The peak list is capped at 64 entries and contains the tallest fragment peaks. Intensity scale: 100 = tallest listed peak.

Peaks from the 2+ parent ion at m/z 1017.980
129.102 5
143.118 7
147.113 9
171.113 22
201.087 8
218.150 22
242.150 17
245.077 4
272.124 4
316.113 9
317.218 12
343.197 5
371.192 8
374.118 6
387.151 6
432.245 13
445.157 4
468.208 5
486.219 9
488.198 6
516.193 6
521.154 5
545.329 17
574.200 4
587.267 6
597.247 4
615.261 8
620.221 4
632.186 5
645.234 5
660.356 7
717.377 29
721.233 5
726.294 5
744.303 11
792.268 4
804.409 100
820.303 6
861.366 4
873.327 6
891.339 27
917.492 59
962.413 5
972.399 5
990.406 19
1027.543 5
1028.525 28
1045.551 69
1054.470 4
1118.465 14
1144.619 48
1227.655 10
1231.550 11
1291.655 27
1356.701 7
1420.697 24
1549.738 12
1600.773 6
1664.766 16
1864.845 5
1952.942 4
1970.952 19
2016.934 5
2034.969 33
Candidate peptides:
1. VAAEDEEM(+15.99)VQISGDLDVAK, 99%
Molecular formula: C84H139N21O35S; Explained intensity: 88%; Residues the ladder does not order: V1-A2
Matched peaks:
- 129.102: y1-H2O+
- 143.118: a2+
- 147.113: y1+
- 171.113: b2+
- 201.087: AE internal
- 218.150: y2+
- 242.150: b3+
- 245.077: ED internal
- 272.124: AAE internal
- 316.113: AED internal
- 317.218: y3+
- 343.197: a4+
- 371.192: b4+
- 374.118: EDE internal
- 387.151: AAED internal
- 432.245: y4+
- 445.157: AEDE internal
- 468.208: b5-H2O+
- 486.219: b5+
- 521.154: DEEM(+15.99) internal
- 545.329: y5+
- 587.267: a6+
- 597.247: b6-H2O+
- 615.261: b6+
- 660.356: y6+
- 717.377: y7+
- 726.294: b7-H2O+
- 744.303: b7+
- 804.409: y8+
- 873.327: b8-H2O+
- 891.339: b8+
- 917.492: y9+
- 962.413: a9+
- 972.399: b9-H2O+
- 990.406: b9+
- 1027.543: y10-H2O+
- 1028.525: y10-NH3+
- 1045.551: y10+
- 1054.470: b10-CH4SO+
- 1118.465: b10+
- 1144.619: y11+
- 1227.655: y12-CH4SO+
- 1231.550: b11+
- 1291.655: y12+
- 1356.701: y13-CH4SO+
- 1420.697: y13+
- 1549.738: y14+
- 1600.773: y15-CH4SO+
- 1664.766: y15+
- 1864.845: y17+

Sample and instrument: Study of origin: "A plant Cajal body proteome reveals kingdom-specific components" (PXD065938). The analysed material came from Nicotiana benthamiana. Sample conditions: material: leaf nuclear fractions and isolated Cajal bodies; extract: fluorescence-activated sorted nuclei and particles, crosslink reversed; method: label-free, Orbitrap Exploris 480, top20 HCD; pooled peak list. The enzyme used for digestion was trypsin. Fragments with a clear isotope pattern were recalculated as singly charged ions.